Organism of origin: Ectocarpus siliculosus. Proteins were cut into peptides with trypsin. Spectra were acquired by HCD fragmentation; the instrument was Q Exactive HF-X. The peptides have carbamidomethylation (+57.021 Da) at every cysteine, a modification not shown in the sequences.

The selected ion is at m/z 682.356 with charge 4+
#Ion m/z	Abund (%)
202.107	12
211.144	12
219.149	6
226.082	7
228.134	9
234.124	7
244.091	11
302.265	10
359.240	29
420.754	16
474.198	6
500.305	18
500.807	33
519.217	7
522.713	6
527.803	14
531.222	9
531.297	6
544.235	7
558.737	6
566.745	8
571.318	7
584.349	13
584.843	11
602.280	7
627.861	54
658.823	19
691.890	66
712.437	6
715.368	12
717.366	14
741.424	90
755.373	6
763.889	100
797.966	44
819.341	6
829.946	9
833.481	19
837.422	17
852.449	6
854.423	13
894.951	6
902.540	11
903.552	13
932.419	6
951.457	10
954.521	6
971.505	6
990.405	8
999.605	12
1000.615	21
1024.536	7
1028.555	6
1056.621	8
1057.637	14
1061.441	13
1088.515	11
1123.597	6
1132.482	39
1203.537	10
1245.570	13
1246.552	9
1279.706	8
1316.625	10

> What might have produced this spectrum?
GDSFQHFGNAAIVQSIVDRLPDIAR
Conf.: very high

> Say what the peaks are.
741.424 [y13^2]; 691.890 [y12^2]; 627.861 [y11^2]; 797.966 [y14^2]; 1132.482 [b11]; 359.240 [y3]; 833.481 [y15^2]; 420.754 [y7^2]; 527.803 [y9^2]; 1245.570 [b12]; 584.349 [y10^2]; 1061.441 [b10]; 211.144 [internal-LP]; 228.134 [internal-VQ]; 531.222 [b10^2]; 990.405 [b9]; 566.745 [b11^2]; 571.318 [y5]; 522.713 [b10-NH3^2]; 819.341 [b7]

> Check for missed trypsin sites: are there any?
1 missed: after R19.

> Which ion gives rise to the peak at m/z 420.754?
m/z 420.754 corresponds to y7^2, i.e. the last 7 residues (RLPDIAR), charge 2+.

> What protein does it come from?
Band 7 domain-containing protein (Esi_0045_0066, D7G1I4), residues 352 to 376.